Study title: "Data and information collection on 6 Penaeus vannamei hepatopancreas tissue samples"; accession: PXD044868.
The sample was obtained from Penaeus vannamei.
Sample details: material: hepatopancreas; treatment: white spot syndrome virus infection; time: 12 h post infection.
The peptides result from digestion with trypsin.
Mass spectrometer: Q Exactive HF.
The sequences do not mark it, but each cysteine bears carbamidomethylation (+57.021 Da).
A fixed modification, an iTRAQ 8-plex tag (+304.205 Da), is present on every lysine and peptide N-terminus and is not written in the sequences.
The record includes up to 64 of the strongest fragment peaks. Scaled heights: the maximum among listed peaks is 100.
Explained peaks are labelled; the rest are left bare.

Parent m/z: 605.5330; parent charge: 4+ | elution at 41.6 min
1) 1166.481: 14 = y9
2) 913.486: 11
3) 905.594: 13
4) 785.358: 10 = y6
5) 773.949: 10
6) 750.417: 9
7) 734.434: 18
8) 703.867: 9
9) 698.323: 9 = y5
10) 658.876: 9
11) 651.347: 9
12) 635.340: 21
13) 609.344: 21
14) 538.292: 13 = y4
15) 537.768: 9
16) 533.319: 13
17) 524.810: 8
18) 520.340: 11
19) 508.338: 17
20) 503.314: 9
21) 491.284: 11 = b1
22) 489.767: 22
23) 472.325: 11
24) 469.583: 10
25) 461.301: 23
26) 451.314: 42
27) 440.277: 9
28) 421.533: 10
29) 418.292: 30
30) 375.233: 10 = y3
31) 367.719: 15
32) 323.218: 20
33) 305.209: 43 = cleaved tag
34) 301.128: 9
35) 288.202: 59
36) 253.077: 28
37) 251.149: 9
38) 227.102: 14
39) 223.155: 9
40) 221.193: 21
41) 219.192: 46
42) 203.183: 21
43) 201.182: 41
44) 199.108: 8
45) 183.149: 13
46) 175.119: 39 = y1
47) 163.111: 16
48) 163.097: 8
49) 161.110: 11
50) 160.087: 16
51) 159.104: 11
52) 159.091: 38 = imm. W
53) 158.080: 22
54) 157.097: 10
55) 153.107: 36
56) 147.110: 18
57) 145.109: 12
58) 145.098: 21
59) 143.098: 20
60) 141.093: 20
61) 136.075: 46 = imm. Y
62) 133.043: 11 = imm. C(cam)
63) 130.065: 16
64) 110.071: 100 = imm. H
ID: WDSFYHIHDESCYTVR
Chance of being right: 90%
Mods: only the fixed ones | Error: +1.0 ppm | Matched intensity: 27% | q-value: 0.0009